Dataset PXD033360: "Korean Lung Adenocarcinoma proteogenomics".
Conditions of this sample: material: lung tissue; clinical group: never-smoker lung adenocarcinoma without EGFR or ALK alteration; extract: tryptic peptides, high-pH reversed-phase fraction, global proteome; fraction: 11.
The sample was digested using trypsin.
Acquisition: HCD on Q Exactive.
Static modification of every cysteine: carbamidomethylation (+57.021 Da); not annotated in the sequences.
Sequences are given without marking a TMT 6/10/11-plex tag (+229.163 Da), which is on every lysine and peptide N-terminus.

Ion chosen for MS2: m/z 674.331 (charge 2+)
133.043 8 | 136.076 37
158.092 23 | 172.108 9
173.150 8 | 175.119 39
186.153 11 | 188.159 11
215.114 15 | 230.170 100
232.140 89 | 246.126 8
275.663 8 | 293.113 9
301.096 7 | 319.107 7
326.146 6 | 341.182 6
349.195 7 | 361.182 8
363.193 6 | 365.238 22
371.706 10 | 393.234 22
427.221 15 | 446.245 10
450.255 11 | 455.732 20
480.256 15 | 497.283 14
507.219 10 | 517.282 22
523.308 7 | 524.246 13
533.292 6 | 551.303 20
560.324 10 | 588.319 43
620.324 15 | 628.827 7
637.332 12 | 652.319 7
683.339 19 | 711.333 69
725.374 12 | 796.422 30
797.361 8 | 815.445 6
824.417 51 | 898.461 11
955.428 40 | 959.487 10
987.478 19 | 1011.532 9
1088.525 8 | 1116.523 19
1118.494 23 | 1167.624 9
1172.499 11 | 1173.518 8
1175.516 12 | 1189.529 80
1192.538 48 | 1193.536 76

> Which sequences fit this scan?
- YGTCIYQ[Deamidated]GR	almost certain, 99%

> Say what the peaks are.
m/z 133.043: Imm-C(cam)
m/z 136.076: Imm-Y
m/z 158.092: y1-NH3
m/z 175.119: y1
m/z 215.114: y2-NH3
m/z 230.170: cleaved tag
m/z 232.140: y2
m/z 293.113: internal-YQ[Deamidated]
m/z 301.096: internal-GTC-H2O
m/z 319.107: internal-GTC
m/z 361.182: y3
m/z 365.238: a1
m/z 393.234: b1
m/z 450.255: b2
m/z 507.219: y4-NH3
m/z 523.308: a3
m/z 524.246: y4
m/z 533.292: b3-H2O
m/z 551.303: b3
m/z 637.332: y5
m/z 683.339: a4
m/z 711.333: b4
m/z 796.422: a5
m/z 797.361: y6
m/z 824.417: b5
m/z 955.428: y8
m/z 959.487: a6
m/z 987.478: b6
m/z 1088.525: a7
m/z 1116.523: b7